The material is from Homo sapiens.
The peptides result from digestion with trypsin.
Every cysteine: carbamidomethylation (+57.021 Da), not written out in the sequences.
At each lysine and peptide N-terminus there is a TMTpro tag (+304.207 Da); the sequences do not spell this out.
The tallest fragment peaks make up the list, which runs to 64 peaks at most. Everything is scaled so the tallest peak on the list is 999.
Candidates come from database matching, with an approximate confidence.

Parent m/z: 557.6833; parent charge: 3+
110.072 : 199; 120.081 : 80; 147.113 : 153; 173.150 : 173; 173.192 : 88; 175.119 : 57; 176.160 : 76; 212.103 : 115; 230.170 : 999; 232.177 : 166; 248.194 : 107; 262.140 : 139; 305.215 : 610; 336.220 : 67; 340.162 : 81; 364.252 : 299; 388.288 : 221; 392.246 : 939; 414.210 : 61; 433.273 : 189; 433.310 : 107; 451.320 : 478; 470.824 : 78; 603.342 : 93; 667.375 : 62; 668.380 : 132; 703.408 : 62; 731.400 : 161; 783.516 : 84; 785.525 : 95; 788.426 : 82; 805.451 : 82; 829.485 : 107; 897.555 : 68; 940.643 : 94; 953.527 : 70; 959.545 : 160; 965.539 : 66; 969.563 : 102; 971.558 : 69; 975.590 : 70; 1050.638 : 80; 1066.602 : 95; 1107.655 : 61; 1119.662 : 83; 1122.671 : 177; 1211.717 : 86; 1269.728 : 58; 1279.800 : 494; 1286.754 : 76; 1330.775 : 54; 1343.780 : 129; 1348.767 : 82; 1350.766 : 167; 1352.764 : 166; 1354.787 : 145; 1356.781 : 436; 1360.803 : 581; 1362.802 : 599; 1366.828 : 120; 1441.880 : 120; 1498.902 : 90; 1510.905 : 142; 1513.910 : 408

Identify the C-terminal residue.
Lysine, written K.

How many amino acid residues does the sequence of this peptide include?
7 residues long.

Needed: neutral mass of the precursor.
(m/z − 1.00728) × 3 = 1670.028 Da.

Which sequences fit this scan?
* SPNQGKK	0.98

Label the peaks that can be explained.
392.25,b_1
305.22,cleaved tag
1279.80,y_6
451.32,y_1
364.25,a_1
731.40,b_4
829.49,internal PNQGK
433.31,y_1-18
940.64,y_3
603.34,b_3
788.43,b_5
340.16,internal PNQ
470.82,y_3(2+)
703.41,a_4

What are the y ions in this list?
y1, y3 and y6.

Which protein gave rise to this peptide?
Ribosome-binding protein 1 (RRBP1, Q9P2E9), residues 533 to 539.